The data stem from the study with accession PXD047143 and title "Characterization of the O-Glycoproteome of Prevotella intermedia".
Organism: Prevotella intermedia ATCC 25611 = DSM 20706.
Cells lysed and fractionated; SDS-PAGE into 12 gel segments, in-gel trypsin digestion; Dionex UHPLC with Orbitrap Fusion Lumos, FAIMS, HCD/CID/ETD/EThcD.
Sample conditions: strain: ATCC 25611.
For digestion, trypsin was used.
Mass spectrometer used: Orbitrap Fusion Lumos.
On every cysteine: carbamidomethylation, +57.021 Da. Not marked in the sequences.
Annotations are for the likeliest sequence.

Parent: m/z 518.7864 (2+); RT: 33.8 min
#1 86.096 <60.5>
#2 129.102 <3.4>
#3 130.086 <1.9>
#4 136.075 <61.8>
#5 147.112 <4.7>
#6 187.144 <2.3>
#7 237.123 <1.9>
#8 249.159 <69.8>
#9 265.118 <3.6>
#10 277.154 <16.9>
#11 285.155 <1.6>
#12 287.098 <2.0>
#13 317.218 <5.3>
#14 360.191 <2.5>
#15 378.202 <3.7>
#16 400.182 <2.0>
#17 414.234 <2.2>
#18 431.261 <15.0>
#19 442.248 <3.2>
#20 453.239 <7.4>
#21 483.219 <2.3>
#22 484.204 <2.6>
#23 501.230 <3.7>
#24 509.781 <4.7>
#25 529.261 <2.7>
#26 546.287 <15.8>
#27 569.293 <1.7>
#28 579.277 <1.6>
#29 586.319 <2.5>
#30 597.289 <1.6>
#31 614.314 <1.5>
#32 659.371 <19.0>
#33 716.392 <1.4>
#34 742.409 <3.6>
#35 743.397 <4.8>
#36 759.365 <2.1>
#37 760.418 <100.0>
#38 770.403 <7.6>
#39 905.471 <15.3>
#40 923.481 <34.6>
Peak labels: y1+ = 147.112, y3+ = 317.218, y4+ = 431.261, y5+ = 546.287, y6+ = 659.371, y7+ = 760.418, y8+ = 923.481, b2+ = 277.154, b3+ = 378.202, y1-H2O+ = 129.102, y1-NH3+ = 130.086, y4-NH3+ = 414.234, y5-NH3+ = 529.261, y7-H2O+ = 742.409, y7-NH3+ = 743.397, y8-H2O+ = 905.471, y8-H2O++ = 453.239, b3-H2O+ = 360.191, b7-H2O+ = 759.365, a2+ = 249.159, parent-H2O++ = 509.781, int YT-CO = 237.123, int YT = 265.118, int NGL = 285.155, int DNG = 287.098, int LDNG = 400.182, imm. L/I = 86.096, imm. Y = 136.075
Peptide matches: {"IYTLDNGLK": 0.99}
Elemental formula: C47H77N11O15
Precursor error: -1.7 ppm
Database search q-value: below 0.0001
Stretches of unproven order: G7-L8